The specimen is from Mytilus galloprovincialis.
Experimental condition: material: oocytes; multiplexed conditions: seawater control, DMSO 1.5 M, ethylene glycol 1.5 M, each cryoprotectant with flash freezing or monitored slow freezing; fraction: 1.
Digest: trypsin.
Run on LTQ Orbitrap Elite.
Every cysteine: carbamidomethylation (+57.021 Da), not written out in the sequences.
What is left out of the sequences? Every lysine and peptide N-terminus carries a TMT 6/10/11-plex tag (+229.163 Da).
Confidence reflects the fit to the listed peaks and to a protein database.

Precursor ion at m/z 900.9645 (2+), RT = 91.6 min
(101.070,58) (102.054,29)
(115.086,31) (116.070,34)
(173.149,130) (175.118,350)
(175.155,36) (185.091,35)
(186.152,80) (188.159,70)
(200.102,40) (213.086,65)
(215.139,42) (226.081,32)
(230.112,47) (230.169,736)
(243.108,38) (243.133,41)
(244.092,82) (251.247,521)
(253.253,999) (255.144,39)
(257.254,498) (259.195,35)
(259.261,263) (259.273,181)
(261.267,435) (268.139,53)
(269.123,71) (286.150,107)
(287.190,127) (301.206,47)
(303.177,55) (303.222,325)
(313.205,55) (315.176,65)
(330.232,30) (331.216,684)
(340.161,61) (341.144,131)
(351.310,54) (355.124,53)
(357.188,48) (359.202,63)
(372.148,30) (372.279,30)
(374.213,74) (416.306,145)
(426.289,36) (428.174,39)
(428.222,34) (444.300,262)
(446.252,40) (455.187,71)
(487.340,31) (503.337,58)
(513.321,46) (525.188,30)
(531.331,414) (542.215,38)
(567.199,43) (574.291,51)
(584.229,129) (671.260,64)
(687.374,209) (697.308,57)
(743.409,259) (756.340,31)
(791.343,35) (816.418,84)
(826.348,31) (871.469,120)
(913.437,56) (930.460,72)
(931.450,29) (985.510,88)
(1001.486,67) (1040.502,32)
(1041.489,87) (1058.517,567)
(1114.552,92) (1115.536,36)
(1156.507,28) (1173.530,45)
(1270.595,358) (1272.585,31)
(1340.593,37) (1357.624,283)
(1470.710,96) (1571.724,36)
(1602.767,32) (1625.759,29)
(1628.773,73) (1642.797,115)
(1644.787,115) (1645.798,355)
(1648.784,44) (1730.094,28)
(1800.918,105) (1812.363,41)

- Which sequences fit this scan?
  {"TISPDQNELEAAQR": "confident, 99%"}

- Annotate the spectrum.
    175.118 y(1)
  303.177 y(2)
  374.213 y(3)
  574.291 y(5)
  687.374 y(6)
  816.418 y(7)
  930.460 y(8)
  1058.517 y(9)
  1270.595 y(11)
  1357.624 y(12)
  1470.710 y(13)
  331.216 b(1)
  444.300 b(2)
  531.331 b(3)
  743.409 b(5)
  871.469 b(6)
  985.510 b(7)
  1114.552 b(8)
  286.150 y(2)-NH3
  357.188 y(3)-NH3
  428.222 y(4)-NH3
  913.437 y(8)-NH3
  1040.502 y(9)-H2O
  1041.489 y(9)-NH3
  1156.507 y(10)-NH3
  1340.593 y(12)-NH3
  426.289 b(2)-H2O
  513.321 b(3)-H2O
  303.222 a(1)
  416.306 a(2)
  503.337 a(3)
  1800.918 p
  185.091 int SP
  200.102 int AQ
  213.086 int PD
  215.139 int EL-CO
  243.108 int QN
  243.133 int EL
  244.092 int DQ
  341.144 int PDQ
  372.148 int QNE
  428.174 int SPDQ
  455.187 int PDQN
  584.229 int PDQNE
  697.308 int PDQNEL
  101.070 imm(Q)
  102.054 imm(E)
  230.169 intact tag

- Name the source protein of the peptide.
  Importin N-terminal domain-containing protein (MGAL_10B008018, A0A8B6EVV6), residues 10 to 23.